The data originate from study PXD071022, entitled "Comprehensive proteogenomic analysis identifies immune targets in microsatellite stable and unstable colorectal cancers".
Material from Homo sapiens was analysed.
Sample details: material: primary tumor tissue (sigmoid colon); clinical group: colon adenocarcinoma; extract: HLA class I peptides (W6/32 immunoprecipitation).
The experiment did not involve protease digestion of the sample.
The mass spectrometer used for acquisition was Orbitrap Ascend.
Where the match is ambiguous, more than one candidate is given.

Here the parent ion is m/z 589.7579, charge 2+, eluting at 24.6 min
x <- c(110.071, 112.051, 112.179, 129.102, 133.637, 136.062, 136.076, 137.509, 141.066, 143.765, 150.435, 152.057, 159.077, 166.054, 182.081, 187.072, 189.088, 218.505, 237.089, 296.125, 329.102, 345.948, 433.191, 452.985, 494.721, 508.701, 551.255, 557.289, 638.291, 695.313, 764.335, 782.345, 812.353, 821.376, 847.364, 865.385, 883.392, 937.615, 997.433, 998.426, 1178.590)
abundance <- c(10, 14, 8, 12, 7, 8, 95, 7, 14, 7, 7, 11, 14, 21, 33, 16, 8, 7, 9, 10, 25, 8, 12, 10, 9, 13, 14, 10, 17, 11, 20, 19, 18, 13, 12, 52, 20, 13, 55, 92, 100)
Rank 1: GEINHSGSTNY
Estimated confidence: 0.99
Could also be: none in contention
Modified residues: none | Molecular formula: C48H71N15O20 | Theoretical neutral mass: 1177.5000 Da | Precursor mass error: +1.1 ppm | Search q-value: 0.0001 | Taxon: Homo sapiens | Residues the ladder does not order: G1-E2, I3-H5
Fragment annotation: y1 = 182.081, y2 = 296.125, b2 = 187.072, b5 = 551.255, b6 = 638.291, b7 = 695.313, b8 = 782.345, b9 = 883.392, b10 = 997.433, b8-H2O = 764.335, b9-H2O = 865.385, b9-H2O++ = 433.191, a2 = 159.077, internal ST = 189.088, imm(H) = 110.071, imm(Y) = 136.076